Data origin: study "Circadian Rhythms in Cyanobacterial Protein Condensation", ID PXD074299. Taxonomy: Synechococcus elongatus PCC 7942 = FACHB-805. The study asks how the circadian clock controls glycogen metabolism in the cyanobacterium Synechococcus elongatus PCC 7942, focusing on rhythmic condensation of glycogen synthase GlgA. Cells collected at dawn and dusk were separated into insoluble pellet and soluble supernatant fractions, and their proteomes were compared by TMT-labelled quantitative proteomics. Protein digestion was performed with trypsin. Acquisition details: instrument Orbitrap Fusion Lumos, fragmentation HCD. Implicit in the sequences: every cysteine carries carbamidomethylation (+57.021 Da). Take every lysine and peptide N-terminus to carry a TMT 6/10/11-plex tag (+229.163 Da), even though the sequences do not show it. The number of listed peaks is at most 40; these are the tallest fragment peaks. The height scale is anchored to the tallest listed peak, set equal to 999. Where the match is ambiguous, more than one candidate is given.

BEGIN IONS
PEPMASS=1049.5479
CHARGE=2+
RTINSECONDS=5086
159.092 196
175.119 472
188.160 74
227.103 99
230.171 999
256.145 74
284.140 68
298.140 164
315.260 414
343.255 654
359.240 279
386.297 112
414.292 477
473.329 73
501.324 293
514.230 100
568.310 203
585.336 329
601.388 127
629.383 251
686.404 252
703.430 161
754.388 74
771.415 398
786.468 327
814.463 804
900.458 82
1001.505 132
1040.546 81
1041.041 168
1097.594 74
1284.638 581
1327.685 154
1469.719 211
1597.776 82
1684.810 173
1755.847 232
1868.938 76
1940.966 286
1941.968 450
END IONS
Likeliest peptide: LASQGQPWTEWPEALR
Conf.: 99%
Also possible: none
Bonds covered: 12 of 15 | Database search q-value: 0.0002 | From protein: 4-alpha-glucanotransferase (Synpcc7942_1019, Q31PH0) | Residues: 152-167 | Taxon: Synechococcus elongatus | Residues whose order the peaks leave open: P7-W8, P12-E13, A14-L15
Peak assignments:
159.092 immonium W
175.119 y1
227.103 int(PE)
230.171 cleaved tag
256.145 int(PW-CO)
284.140 int(PW)
298.140 int(PEA)
315.260 a1
343.255 b1
359.240 y3
386.297 a2
414.292 b2
473.329 a3
501.324 b3
514.230 int(PWTE)
568.310 y5-NH3
585.336 y5
601.388 a4
629.383 b4
686.404 b5
754.388 y6-NH3
771.415 y6
786.468 a6
814.463 b6
900.458 y7
1001.505 y8
1040.546 parent-H2O 2+
1041.041 parent-NH3 2+
1097.594 b8
1284.638 y10
1327.685 b10
1469.719 y12
1597.776 y13
1684.810 y14
1755.847 y15